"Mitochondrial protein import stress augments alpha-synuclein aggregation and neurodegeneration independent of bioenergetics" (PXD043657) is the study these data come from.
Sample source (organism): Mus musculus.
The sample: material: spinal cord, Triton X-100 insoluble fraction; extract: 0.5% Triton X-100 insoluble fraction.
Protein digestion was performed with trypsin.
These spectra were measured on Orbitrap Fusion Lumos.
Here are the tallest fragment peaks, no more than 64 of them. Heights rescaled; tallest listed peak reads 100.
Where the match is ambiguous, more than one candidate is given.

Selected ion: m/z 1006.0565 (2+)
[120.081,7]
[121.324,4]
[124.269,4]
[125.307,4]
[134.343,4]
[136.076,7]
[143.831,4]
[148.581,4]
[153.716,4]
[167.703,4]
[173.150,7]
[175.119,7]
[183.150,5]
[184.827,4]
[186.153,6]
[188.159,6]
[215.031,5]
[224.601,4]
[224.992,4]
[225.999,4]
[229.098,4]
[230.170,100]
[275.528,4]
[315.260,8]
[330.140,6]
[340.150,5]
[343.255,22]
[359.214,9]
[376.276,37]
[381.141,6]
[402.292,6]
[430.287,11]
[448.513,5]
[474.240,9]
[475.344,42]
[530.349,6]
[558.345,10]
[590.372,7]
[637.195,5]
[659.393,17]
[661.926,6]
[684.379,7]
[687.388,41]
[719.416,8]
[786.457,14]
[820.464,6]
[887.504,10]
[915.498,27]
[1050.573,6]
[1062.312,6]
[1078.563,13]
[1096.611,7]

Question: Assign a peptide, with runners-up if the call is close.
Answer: (tmt)-LSQEVEYLTEDVK(tmt) 99%

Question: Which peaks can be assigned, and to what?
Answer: y1 at 376.276 | y2 at 475.344 | y3 at 590.372 | y4 at 719.416 | y5 at 820.464 | y7 at 1096.611 | b1 at 343.255 | b2 at 430.287 | b3 at 558.345 | b4 at 687.388 | b5 at 786.457 | b6 at 915.498 | b7 at 1078.563 | a1 at 315.260 | a2 at 402.292 | a3 at 530.349 | a4 at 659.393 | a6 at 887.504 | a7 at 1050.573 | imm(Y) at 136.076 | intact tag at 230.170

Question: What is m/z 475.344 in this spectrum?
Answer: m/z 475.344 corresponds to y2, i.e. the last 2 residues (VK), charge 1+.

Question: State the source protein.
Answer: Nucleoprotein TPR (Tpr, F6ZDS4), residues 208 to 220.